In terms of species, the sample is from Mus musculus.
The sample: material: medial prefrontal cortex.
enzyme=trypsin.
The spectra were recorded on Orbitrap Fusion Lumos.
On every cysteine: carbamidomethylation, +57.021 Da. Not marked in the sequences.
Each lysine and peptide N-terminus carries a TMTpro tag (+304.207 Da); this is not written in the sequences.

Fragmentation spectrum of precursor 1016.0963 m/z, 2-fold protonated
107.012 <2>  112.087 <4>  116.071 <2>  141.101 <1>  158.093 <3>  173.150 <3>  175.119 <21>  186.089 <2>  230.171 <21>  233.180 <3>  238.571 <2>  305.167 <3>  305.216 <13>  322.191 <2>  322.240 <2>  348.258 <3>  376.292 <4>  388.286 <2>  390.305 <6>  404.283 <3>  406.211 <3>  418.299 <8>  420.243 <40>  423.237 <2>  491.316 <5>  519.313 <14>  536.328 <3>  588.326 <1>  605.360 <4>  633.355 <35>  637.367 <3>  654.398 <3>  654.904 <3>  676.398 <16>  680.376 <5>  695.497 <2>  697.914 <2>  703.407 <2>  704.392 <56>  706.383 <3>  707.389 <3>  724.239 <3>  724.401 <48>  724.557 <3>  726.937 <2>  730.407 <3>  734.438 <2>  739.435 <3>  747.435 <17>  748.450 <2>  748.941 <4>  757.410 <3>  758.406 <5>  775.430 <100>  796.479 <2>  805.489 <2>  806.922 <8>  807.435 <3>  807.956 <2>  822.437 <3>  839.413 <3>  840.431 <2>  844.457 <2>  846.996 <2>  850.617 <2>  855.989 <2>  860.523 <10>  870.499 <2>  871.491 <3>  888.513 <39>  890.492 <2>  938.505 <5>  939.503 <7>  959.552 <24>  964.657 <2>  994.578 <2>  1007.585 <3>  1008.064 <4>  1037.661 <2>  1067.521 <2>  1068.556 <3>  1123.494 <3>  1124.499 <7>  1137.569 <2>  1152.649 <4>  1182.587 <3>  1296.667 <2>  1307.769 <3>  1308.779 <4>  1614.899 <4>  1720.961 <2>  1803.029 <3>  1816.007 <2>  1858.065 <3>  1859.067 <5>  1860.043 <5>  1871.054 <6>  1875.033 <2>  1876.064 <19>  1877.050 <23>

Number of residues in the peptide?
Residues: 12.

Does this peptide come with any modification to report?
No reportable modification.

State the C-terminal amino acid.
R, arginine.

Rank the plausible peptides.
1. IKNEVDSTLTFR, probability 99%

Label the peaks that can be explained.
724.401 y6, 175.119 y1, 305.216 whole tag, 418.299 b1, 390.305 a1, 938.505 y8, 112.087 R-NH3 immonium, 1308.779 b6 isotope, 1307.769 b6, 739.435 b8-H2O++, 807.435 y11++, 654.904 b6++ isotope, 1007.585 prec-NH3++, 839.413 y7, 706.383 y6-H2O, 305.167 y2-NH3, 536.328 y4, 654.398 b6++, 406.211 y3-NH3, 158.093 y1-NH3, 637.367 y5, 423.237 y3, 322.191 y2, 850.617 b2, 846.996 b10-NH3++, 697.914 b7++, 796.479 b9-NH3++, 964.657 b3, 1067.521 y9

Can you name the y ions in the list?
y1, y2, y3, y4, y5, y6, y7, y8, y9 and y11.

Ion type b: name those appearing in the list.
b1, b2, b3, b6 and b7.

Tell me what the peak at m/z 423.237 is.
The peak at m/z 423.237 comes from y3, that is, the last 3 residues (TFR), charge 1+.